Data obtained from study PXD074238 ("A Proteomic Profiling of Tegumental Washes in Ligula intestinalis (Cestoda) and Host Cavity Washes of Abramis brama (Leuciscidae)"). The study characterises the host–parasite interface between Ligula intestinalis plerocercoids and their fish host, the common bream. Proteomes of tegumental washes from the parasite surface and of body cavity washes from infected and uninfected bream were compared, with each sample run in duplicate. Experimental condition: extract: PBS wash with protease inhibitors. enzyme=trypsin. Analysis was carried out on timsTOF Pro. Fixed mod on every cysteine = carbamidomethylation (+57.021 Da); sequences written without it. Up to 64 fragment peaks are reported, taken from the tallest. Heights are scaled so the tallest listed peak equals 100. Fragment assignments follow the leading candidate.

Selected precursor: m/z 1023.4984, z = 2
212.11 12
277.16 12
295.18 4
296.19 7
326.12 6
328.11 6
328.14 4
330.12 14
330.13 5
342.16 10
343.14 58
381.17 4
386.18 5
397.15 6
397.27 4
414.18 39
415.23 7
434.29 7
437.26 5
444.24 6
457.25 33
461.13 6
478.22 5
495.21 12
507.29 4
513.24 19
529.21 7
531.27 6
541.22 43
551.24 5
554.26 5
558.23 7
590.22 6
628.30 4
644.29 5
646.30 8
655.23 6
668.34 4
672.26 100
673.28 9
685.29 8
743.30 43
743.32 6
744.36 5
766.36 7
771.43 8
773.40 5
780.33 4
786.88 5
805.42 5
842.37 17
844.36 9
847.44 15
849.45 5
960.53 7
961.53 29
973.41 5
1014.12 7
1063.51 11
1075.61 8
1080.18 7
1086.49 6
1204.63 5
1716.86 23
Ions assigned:
457.25 → y3 +YFK
847.44 → y6 +NYL
960.53 → y7 +L
1204.63 → y9 +ML
1716.86 → y14
330.13 → b3 +(+27.99)-SVD
541.22 → b5 +PN
672.26 → b6 +M
743.30 → b7 +A
842.37 → b8 +V
973.41 → b9 +M
1086.49 → b10 +L
655.23 → b6-NH3
343.14 → PNM internal
554.26 → NYLY internal
644.29 → PNMAVM internal
Rank 1: (+27.99)-SVDPNMAVMLLNYLYFK (0.90)
Modified residues: formylation on the N-terminus
Molecular formula: C95H144N20O26S2
Share of listed intensity explained: 49%
Backbone bonds with an ion: 9 of 16
Measured neutral mass: 2044.982 Da
Residues the ladder does not order: S1-D3, P4-N5, N12-L14, Y15-K17